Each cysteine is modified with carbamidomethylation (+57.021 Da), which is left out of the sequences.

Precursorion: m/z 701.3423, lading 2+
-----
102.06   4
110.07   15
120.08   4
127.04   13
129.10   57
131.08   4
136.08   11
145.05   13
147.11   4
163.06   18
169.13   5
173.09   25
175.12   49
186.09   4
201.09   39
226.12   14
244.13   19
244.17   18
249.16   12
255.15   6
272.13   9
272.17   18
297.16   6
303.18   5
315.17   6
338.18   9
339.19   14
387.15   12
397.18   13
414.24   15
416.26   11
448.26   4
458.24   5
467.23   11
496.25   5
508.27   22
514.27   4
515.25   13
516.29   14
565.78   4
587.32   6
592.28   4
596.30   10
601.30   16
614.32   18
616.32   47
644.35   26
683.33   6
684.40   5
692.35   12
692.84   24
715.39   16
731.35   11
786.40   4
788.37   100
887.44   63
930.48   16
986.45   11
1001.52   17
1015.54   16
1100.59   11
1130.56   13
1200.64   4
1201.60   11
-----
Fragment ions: 175.12: y1+, 458.24: y3+, 616.32: y5+, 731.35: y6+, 788.37: y7+, 887.44: y8+, 1015.54: y9+, 508.27: y9++, 1130.56: y10+, 565.78: y10++, 1201.60: y11+, 601.30: y11++, 201.09: b2+, 272.13: b3+, 387.15: b4+, 515.25: b5+, 614.32: b6+, 255.15: y2-NH3+, 596.30: b6-H2O+, 173.09: a2+, 244.13: a3+, 315.17: internal ADK, 414.24: internal ADKV, 102.06: imm. E
Plausible peptides:
  AEADKVGDGTWPR, probability 0.99
Mods: none; Molecular formula: C60H92N18O21; Monoisotopic mass: 1400.6684 Da; Intensity explained: 53%; Backbone bonds with an ion: 9 of 12; Source protein: Glycine dehydrogenase (decarboxylating) (gcvP, Q0RBX3); Position in protein: 955-967; Taxon: Frankia alni; Residues the ladder does not order: A1-E2, G9-T10, W11-P12

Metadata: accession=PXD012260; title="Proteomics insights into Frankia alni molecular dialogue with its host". The material is from Frankia alni ACN14a. Sample conditions: strain: ACN14a. Digested with trypsin. MS instrument: Q Exactive.